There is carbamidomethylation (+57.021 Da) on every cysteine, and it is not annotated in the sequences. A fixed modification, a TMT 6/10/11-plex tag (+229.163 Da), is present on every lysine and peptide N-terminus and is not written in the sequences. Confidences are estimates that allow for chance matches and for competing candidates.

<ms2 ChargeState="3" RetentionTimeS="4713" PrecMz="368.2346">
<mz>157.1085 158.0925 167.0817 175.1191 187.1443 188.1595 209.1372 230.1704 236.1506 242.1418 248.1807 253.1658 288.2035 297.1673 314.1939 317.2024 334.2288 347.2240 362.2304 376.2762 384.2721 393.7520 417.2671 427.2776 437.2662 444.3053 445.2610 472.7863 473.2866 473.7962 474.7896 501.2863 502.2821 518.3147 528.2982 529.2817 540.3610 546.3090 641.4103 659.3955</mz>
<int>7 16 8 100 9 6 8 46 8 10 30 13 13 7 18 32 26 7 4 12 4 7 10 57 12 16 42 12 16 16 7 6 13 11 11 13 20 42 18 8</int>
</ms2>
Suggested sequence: SQTILRR
Assignment confidence: 98%
Chemical formula: C44[13C]4H88N15[15N]O13 | Matched intensity: 66% | Cleavages seen: 5 of 6 | Protein: Histone acetyltransferase KAT7 (KAT7, O95251) | Location: 377-383 | Order taken from the database: L5-R6
Marked peaks: {"175.1191": "y1", "427.2776": "y3-NH3", "230.1704": "whole tag", "445.2610": "b2", "546.3090": "b3", "317.2024": "b1", "540.3610": "y4-NH3", "314.1939": "y2-NH3", "641.4103": "y5-NH3", "158.0925": "y1-NH3", "444.3053": "y3", "529.2817": "b3-NH3", "518.3147": "a3", "528.2982": "b3-H2O", "417.2671": "a2", "659.3955": "b4", "393.7520": "y6^2", "157.1085": "y1-H2O", "362.2304": "parent-H2O^3"}

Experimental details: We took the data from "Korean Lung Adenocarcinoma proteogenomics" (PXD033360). The sample analysed here came from Homo sapiens. Experimental condition: material: lung tissue; clinical group: never-smoker lung adenocarcinoma without EGFR or ALK alteration; extract: tryptic peptides, high-pH reversed-phase fraction, global proteome; fraction: 24. Digestion was done with trypsin. The instrument was Q Exactive, and the fragmentation method was HCD.